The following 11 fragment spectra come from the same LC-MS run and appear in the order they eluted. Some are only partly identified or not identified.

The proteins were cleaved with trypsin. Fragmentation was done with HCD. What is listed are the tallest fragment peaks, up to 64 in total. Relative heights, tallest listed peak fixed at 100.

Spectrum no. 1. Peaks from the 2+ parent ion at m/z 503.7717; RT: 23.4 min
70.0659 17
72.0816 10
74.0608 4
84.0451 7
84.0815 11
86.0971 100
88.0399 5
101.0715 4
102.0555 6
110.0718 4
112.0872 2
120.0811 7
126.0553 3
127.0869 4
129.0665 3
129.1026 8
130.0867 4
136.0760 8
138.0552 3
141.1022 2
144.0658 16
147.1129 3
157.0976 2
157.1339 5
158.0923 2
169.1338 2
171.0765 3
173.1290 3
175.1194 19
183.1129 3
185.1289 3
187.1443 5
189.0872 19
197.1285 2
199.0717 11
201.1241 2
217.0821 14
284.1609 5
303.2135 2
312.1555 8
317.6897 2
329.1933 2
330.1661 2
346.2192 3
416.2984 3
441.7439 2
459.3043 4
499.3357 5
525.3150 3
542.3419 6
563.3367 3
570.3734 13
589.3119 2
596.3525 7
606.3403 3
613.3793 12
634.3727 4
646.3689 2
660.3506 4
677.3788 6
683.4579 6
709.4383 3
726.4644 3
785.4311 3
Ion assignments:
mz,ion
175.1194,y1
346.2192,y2
459.3043,y3
606.3403,y4
677.3788,y5
217.0821,b2
330.1661,b3
158.0923,y1-NH3
329.1933,y2-NH3
542.3419,y4-CH4SO
589.3119,y4-NH3
613.3793,y5-CH4SO
660.3506,y5-NH3
726.4644,y6-CH4SO
199.0717,b2-H2O
312.1555,b3-H2O
88.0399,a1
189.0872,a2
157.1339,internal LA-CO
185.1289,internal LA
74.0608,T immonium
86.0971,L/I immonium
112.0872,R-NH3 immonium
Rank 1: DTLAM(ox)IK(carb)R - highly likely, 90%
Calculated monoisotopic mass: 1005.5277 Da
Backbone bonds with an ion: 6 of 7
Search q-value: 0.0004
Neutral mass: 1005.529 Da

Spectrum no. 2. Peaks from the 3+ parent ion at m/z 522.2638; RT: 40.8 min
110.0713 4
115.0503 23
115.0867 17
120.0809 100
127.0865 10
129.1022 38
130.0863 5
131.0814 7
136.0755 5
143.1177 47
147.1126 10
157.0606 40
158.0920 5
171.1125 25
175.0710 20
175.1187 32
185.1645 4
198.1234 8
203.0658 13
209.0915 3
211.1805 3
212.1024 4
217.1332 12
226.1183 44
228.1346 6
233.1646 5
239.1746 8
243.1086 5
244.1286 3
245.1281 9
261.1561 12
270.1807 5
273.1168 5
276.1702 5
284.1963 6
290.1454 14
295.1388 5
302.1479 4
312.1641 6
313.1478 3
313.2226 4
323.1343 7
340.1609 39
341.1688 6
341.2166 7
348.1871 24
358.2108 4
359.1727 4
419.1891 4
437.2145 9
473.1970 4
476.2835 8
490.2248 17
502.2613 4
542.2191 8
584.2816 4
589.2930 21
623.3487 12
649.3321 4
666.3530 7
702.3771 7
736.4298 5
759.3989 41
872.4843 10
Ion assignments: no ion series assigned
Rank 1: unidentified
Neutral mass: 1563.770 Da

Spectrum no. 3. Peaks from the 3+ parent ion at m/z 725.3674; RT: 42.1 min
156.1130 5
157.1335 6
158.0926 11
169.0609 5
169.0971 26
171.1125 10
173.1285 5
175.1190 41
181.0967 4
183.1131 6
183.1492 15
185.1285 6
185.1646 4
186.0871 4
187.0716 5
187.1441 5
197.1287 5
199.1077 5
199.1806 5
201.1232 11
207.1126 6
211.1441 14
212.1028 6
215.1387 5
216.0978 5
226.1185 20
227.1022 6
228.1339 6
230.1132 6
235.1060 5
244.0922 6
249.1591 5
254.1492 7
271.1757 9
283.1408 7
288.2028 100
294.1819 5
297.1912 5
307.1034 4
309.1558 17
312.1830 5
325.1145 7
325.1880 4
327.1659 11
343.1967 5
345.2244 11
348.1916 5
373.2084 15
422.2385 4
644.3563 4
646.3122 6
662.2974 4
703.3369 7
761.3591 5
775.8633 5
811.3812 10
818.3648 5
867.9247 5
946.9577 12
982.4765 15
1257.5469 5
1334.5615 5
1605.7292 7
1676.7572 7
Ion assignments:
mz,ion
175.1190,y1
288.2028,y2
703.3369,y5
818.3648,y6
775.8633,y12(2+)
811.3812,y13(2+)
867.9247,y14(2+)
946.9577,y16(2+)
982.4765,y17(2+)
211.1441,b2
158.0926,y1-NH3
271.1757,y2-NH3
1257.5469,y10-NH3
422.2385,b5-H2O
183.1492,a2
157.1335,internal IA-CO
169.0971,internal PA
185.1285,internal IA
186.0871,internal AN
187.1441,internal TI-CO
197.1287,internal TI-H2O
207.1126,internal AY-CO
212.1028,internal AGT-H2O
215.1387,internal TI
226.1185,internal PAG
230.1132,internal AGT
235.1060,internal AY
327.1659,internal PAGT
343.1967,internal AGTI
348.1916,internal IAY
Rank 1: LPAGTIAYLANRDDNE(cam)DLR - about even, 40% / LPAGTIAYLANRDDNED(cam)LR - less likely, 20% / LPAGTIAYLANRDD(cam)NEDLR - less likely, 10% / anything else - less likely, 30%
Positional isomers that this scan does not fully resolve.
Neutral mass: 2173.080 Da

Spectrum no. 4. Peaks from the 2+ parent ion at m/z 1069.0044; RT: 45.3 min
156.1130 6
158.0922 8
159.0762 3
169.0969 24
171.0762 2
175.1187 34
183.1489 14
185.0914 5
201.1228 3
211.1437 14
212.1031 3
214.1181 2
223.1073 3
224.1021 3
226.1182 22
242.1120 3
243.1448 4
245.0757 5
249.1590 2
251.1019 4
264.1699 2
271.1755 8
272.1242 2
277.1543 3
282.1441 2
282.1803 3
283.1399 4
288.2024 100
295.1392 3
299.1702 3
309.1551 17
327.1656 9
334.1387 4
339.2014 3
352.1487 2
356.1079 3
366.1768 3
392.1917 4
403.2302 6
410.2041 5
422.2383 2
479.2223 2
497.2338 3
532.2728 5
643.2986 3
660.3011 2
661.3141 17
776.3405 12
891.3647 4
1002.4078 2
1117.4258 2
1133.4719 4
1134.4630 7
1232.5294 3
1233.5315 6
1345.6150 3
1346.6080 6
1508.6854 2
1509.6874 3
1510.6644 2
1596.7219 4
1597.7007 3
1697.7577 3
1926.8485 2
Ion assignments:
mz,ion
175.1187,y1
288.2024,y2
403.2302,y3
532.2728,y4
661.3141,y5
776.3405,y6
891.3647,y7
1134.4630,y9
1233.5315,y10
1346.6080,y11
1509.6874,y12
1697.7577,y14
1926.8485,y17
211.1437,b2
282.1803,b3
339.2014,b4
158.0922,y1-NH3
271.1755,y2-NH3
643.2986,y5-H2O
1002.4078,y8-NH3
1117.4258,y9-NH3
264.1699,b3-H2O
422.2383,b5-H2O
183.1489,a2
159.0762,internal GT
169.0969,internal PA
223.1073,internal SY-CO
226.1182,internal PAG
245.0757,internal DE
249.1590,internal YL-CO
251.1019,internal SY
277.1543,internal YL
327.1656,internal PAGT
334.1387,internal TSY-H2O
352.1487,internal TSY
Rank 1: IPAGTTSYLVN(deam)QDDEEDLR - about even, 45% / IPAGTTSYLVNQ(deam)DDEEDLR - less likely, 25% / LPAGTTSYLVNQ(deam)DDEEDLR - less likely, 25%
Neutral mass: 2135.994 Da

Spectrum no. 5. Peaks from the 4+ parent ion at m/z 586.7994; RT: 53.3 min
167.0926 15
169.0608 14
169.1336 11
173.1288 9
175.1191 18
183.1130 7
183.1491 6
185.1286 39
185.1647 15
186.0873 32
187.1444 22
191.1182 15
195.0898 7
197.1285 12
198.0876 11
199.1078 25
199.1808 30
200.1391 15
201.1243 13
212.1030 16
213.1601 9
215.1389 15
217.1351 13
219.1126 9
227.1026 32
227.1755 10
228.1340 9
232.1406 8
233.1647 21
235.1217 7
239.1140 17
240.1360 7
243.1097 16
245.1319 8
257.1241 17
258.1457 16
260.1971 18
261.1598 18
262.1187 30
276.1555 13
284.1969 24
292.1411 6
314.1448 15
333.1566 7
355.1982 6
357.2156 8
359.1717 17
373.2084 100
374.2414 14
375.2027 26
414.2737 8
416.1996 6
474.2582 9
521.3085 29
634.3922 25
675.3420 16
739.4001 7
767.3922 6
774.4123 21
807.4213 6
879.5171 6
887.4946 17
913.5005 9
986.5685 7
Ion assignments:
mz,ion
260.1971,y2
374.2414,y3
521.3085,y4
261.1598,y4(2+)
634.3922,y5
186.0873,b2
257.1241,b3
357.2156,y3-NH3
986.5685,y8-H2O
169.0608,b2-NH3
239.1140,b3-H2O
Rank 1: ANAFLSPHHYDSE(cam)AILFNIK - less likely, 15% / ANAFLSPH(cam)HYDSEAILFNIK - less likely, 10% / ANAFLSPHH(cam)YDSEAILFNIK - less likely, 10% / anything else - more likely than not, 65%
Positional isomers that this scan does not fully resolve.
Neutral mass: 2343.168 Da

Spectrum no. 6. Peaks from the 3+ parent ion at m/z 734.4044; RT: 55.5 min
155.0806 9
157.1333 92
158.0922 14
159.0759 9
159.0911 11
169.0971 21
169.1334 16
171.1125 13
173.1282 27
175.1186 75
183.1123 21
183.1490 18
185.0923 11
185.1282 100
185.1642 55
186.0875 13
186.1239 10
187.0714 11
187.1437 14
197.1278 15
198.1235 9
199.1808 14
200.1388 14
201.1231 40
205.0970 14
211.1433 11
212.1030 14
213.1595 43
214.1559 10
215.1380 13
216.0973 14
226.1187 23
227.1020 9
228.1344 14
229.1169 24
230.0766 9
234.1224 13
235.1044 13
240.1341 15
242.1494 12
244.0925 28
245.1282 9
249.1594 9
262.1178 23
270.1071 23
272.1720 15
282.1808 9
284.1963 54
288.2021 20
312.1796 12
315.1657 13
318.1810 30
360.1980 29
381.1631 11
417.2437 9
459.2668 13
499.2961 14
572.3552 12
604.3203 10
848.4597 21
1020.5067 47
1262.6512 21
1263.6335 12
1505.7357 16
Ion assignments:
mz,ion
175.1186,y1
360.1980,y3
459.2668,y4
572.3552,y5
848.4597,y7
1020.5067,y9
1262.6512,y11
1505.7357,y13
185.1282,b2
284.1963,b3
158.0922,y1-NH3
157.1333,a2
315.1657,internal TVN
Rank 1: AIVIVTVNEGK(cam)GDFELVGQR - more likely than not, 70% / anything else - less likely, 30%
Neutral mass: 2200.191 Da

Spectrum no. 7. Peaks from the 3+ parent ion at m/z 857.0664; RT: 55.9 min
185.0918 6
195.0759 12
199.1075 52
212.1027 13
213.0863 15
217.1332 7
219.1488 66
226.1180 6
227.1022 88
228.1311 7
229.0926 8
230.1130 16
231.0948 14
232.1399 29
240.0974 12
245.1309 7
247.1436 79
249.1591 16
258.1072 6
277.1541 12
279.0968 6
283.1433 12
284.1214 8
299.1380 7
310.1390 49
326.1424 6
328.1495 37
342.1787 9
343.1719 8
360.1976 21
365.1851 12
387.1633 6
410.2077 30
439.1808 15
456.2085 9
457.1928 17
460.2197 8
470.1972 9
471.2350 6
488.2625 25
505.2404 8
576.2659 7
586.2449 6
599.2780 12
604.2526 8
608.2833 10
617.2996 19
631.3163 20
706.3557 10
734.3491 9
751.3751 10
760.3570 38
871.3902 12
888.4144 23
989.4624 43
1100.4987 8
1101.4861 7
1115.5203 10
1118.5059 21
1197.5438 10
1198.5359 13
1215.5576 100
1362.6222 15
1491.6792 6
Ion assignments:
mz,ion
232.1399,y2
360.1976,y3
617.2996,y5
760.3570,y6
888.4144,y7
989.4624,y8
1118.5059,y9
1215.5576,y10
608.2833,y10(2+)
1362.6222,y11
1491.6792,y12
247.1436,b2
410.2077,b3
751.3751,b7
343.1719,y3-NH3
471.2350,y4-NH3
871.3902,y7-NH3
1100.4987,y9-H2O
1101.4861,y9-NH3
1197.5438,y10-H2O
1198.5359,y10-NH3
734.3491,b7-NH3
219.1488,a2
199.1075,internal PE-CO
212.1027,internal NP
213.0863,internal ET-H2O
227.1022,internal PE
229.0926,internal GGN
230.1130,internal TQ
231.0948,internal ET
240.0974,internal EQ-H2O
249.1591,internal YL-CO
258.1072,internal EQ
277.1541,internal YL
310.1390,internal PET-H2O
326.1424,internal GGNP
328.1495,internal PET
342.1787,internal LGGN
456.2085,internal PETQ
457.1928,internal PETE
Rank 1: VFYLGGNPETEFPETQE(me)EQQGR - about even, 55% / VFYLGGNPETEFPETQEE(me)QQGR - less likely, 30%
Positional isomers that this scan does not fully resolve.
Neutral mass: 2568.177 Da

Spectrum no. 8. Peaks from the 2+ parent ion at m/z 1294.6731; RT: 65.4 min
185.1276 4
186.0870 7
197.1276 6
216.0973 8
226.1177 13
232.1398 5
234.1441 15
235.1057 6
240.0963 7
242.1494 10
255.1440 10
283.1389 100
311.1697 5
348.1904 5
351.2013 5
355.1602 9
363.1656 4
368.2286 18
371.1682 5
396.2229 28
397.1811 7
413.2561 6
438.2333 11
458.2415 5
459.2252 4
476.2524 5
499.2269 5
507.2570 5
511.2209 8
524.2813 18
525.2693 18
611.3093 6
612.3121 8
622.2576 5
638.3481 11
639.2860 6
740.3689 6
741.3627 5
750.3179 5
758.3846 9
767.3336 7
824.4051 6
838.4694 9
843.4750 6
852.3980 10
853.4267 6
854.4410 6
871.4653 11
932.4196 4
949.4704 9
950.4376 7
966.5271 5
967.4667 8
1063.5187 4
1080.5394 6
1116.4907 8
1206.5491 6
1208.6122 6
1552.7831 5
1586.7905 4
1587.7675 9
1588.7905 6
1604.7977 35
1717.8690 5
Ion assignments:
mz,ion
234.1441,y2
438.2333,y4
525.2693,y5
638.3481,y6
838.4694,y8
966.5271,y9
1208.6122,y11
1604.7977,y15
1717.8690,y16
283.1389,b3
396.2229,b4
524.2813,b5
611.3093,b6
758.3846,b7
871.4653,b8
1586.7905,y15-H2O
1587.7675,y15-NH3
507.2570,b5-NH3
740.3689,b7-H2O
854.4410,b8-NH3
255.1440,a3
368.2286,a4
843.4750,a8
186.0870,internal GQ
216.0973,internal QS
235.1057,internal SF
242.1494,internal QI
348.1904,internal SFL
363.1656,internal QSF
371.1682,internal QNQ
397.1811,internal PGNQ
476.2524,internal IQSF
499.2269,internal QNQQ
511.2209,internal PGNQN
639.2860,internal PGNQNQ
Rank 1: PGQIQSFLLPGNQNQQSILSGFSK - almost certain, 99%
Calculated monoisotopic mass: 2587.3395 Da
Backbone bonds with an ion: 14 of 23
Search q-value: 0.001
Neutral mass: 2587.332 Da

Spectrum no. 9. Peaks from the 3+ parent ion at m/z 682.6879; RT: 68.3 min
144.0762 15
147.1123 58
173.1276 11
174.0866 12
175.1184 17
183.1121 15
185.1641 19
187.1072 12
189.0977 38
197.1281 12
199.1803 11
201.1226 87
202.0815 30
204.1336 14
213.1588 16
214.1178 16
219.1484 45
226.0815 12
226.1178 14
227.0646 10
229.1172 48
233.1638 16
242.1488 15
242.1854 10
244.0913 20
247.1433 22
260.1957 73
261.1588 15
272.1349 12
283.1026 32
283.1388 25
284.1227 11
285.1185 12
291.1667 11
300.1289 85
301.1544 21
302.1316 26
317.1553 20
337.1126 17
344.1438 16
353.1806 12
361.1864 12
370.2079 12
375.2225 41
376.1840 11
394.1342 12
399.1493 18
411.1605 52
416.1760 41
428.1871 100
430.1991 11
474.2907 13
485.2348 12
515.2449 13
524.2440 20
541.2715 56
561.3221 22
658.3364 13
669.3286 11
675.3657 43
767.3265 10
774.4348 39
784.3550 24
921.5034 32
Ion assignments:
mz,ion
147.1123,y1
260.1957,y2
375.2225,y3
474.2907,y4
561.3221,y5
675.3657,y6
774.4348,y7
921.5034,y8
300.1289,b2
428.1871,b3
541.2715,b4
669.3286,b5
784.3550,b6
242.1854,y2-H2O
658.3364,y6-NH3
283.1026,b2-NH3
411.1605,b3-NH3
524.2440,b4-NH3
767.3265,b6-NH3
144.0762,a1
272.1349,a2
174.0866,internal NS-CO
187.1072,internal SV
201.1226,internal DL-CO
202.0815,internal NS
214.1178,internal VN
219.1484,internal FV-CO
229.1172,internal DL
233.1638,internal LF-CO
242.1488,internal QL
244.0913,internal QD
247.1433,internal FV
261.1588,internal LF
284.1227,internal SVD-H2O
302.1316,internal SVD
344.1438,internal DLD
361.1864,internal FVN
370.2079,internal QQL
376.1840,internal DLF
416.1760,internal NSVD
485.2348,internal QLQD
Rank 1: (cam)-NQQLQDLDLFVNSVDLK - less likely, 35% / (cam)-NQQLQDLDIFVNSVDIK - less likely, 35% / anything else - less likely, 30%
The I/L forms fit the peaks equally well.
Neutral mass: 2045.042 Da

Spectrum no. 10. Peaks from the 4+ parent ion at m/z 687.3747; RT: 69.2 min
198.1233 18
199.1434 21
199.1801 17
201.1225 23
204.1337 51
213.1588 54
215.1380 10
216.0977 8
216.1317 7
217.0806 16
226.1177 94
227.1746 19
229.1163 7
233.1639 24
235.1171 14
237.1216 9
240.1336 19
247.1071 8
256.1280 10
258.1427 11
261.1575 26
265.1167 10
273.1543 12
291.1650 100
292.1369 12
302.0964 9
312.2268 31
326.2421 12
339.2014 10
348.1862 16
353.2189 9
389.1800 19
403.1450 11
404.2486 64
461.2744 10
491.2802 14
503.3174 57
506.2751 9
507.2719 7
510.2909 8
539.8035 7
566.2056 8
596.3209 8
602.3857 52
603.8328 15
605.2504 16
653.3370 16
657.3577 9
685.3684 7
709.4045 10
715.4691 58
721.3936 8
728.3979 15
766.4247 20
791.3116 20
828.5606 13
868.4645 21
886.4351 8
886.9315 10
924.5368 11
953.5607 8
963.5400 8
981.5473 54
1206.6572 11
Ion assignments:
mz,ion
204.1337,y2
291.1650,y3
404.2486,y4
503.3174,y5
602.3857,y6
715.4691,y7
828.5606,y8
216.1317,b2
721.3936,b6
868.4645,b7
981.5473,b8
491.2802,b8(2+)
539.8035,b9(2+)
1206.6572,b10
603.8328,b10(2+)
685.3684,b11(2+)
886.4351,b15(2+)
273.1543,y3-H2O
198.1233,b2-H2O
963.5400,b8-H2O
199.1434,internal VV
199.1801,internal IL-CO
201.1225,internal LS
213.1588,internal LV
215.1380,internal TL
217.0806,internal TD
226.1177,internal PQ
227.1746,internal IL
233.1639,internal LF-CO
237.1216,internal YT-CO
240.1336,internal LSG-H2O
247.1071,internal YT-H2O
258.1427,internal LSG
261.1575,internal LF
265.1167,internal YT
292.1369,internal PH(cam)
302.0964,internal DAD
312.2268,internal LVV
326.2421,internal ILV
339.2014,internal LPQ
389.1800,internal PQY
403.1450,internal TDAD
605.2504,internal PQYTD
653.3370,internal PH(cam)TLF
766.4247,internal PH(cam)TLFL
886.9315,b15(2+) isotope
Rank 1: SKPH(cam)TLFLPQYTDADFILVVLSGK - about even, 40% / SK(cam)PHTLFLPQYTDADFILVVLSGK - less likely, 20% / (cam)-SKPHTLFLPQYTDADFILVVLSGK - less likely, 5% / (cam)-SKPHTIFLPQYTDADFILVVLSGK - less likely, 5% / anything else - less likely, 30%
Neutral mass: 2745.470 Da

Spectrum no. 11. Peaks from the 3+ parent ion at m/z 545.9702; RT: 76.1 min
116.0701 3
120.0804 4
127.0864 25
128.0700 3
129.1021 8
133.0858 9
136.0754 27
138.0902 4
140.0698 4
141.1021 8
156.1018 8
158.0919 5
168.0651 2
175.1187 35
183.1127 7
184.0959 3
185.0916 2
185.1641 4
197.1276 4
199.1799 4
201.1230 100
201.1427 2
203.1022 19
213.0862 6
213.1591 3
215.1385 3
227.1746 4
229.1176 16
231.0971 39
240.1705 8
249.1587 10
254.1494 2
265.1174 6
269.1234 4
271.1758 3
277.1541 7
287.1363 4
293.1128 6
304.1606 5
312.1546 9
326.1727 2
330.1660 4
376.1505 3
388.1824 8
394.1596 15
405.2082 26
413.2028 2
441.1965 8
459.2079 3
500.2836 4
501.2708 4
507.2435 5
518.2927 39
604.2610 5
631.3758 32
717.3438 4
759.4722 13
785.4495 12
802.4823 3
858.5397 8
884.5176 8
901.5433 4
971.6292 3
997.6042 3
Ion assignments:
mz,ion
175.1187,y1
304.1606,y2
405.2082,y3
518.2927,y4
631.3758,y5
802.4823,y6
901.5433,y7
229.1176,b2
330.1660,b3
459.2079,b4
158.0919,y1-NH3
287.1363,y2-NH3
388.1824,y3-NH3
500.2836,y4-H2O
501.2708,y4-NH3
785.4495,y6-NH3
884.5176,y7-NH3
997.6042,y8-NH3
312.1546,b3-H2O
441.1965,b4-H2O
604.2610,b5-H2O
717.3438,b6-H2O
201.1230,a2
185.1641,internal LV-CO
197.1276,internal LT-H2O
199.1799,internal IL-CO
203.1022,internal TE-CO
213.0862,internal TE-H2O
213.1591,internal LV
215.1385,internal LT
227.1746,internal IL
231.0971,internal TE
249.1587,internal YL-CO
265.1174,internal EY-CO
271.1758,internal VK(carb)
277.1541,internal YL
293.1128,internal EY
376.1505,internal TEY-H2O
394.1596,internal TEY
507.2435,internal LTEY
136.0754,Y immonium
Rank 1: DLTEYLVK(carb)ILTER - highly likely, 90%
Calculated monoisotopic mass: 1634.8879 Da
Backbone bonds with an ion: 10 of 12
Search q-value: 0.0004
Neutral mass: 1634.889 Da